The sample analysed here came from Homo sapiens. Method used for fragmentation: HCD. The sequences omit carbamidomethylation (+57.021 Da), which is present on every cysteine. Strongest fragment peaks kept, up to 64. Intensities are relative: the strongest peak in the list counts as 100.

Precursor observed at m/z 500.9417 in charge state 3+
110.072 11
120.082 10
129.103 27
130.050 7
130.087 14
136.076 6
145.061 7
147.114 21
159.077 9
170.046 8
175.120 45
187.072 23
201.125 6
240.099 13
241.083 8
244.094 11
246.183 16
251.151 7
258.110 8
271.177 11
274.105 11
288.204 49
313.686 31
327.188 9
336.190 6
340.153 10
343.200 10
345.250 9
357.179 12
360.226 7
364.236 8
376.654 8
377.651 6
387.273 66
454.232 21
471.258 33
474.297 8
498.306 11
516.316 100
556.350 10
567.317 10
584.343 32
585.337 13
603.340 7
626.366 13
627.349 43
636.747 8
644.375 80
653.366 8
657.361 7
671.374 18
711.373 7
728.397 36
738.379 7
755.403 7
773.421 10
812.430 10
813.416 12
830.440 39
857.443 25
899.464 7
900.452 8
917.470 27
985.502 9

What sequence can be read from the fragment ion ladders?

In neutral form, the 3+ precursor at m/z 500.9417 has a mass of 1499.803 Da.

Stepping through the y ions from the C-terminus, beginning from water plus a proton (19.018):
y1 175.120: +156.102 = R
y2 288.204: +113.084 = L/I
y3 387.273: +99.069 = V
y4 516.316: +129.043 = E
y5 644.375: +128.059 = Q
y6 773.421: +129.046 = E
y7 830.440: +57.019 = G
y8 917.470: +87.030 = S
MH+ exceeds the last y ion by 583.34, corresponding to an unresolved gap

In the b series, reading runs from the N-terminus and begins at a proton (1.007):
b(n) 343.200: +342.193 = a gap (could be R + W, in either order)
b(n) 471.258: +128.058 = Q
b(n) 584.343: +113.085 = L/I
b(n) 671.374: +87.031 = S
b(n) 728.397: +57.023 = G
b(n) 857.443: +129.046 = E
b(n) 985.502: +128.059 = Q

Partial sequence: [gap 342.193]QLSGEQEVLR. Any L could be I.

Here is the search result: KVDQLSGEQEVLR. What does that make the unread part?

KVD weighs 342.190, for the gap of 342.193.
Total: 1499.794 Da calculated, 1499.803 Da from the precursor.

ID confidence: secure, 99%
Interpreted peaks: 516.316 y4, 644.375 y5, 387.273 y3, 288.204 y2, 175.120 y1, 627.349 y5-NH3, 830.440 y7, 728.397 b7, 471.258 b4, 584.343 b5, 313.686 y5-H2O++, 917.470 y8, 857.443 b8, 187.072 int GE, 454.232 b4-NH3, 671.374 b6, 626.366 y5-H2O, 240.099 int EQ-H2O, 813.416 y7-NH3, 357.179 int DQL, 498.306 y4-H2O, 244.094 int DQ, 271.177 y2-NH3, 274.105 int SGE, 812.430 y7-H2O, 567.317 b5-NH3, 556.350 a5, 773.421 y6, 343.200 b3, 985.502 b9, 159.077 int GE-CO, 327.188 b6-H2O++, 258.110 int EQ, 900.452 y8-NH3, 653.366 b6-H2O, 899.464 y8-H2O, 145.061 int SG, 711.373 b7-NH3, 755.403 y6-H2O, 336.190 b6++, 201.125 int LS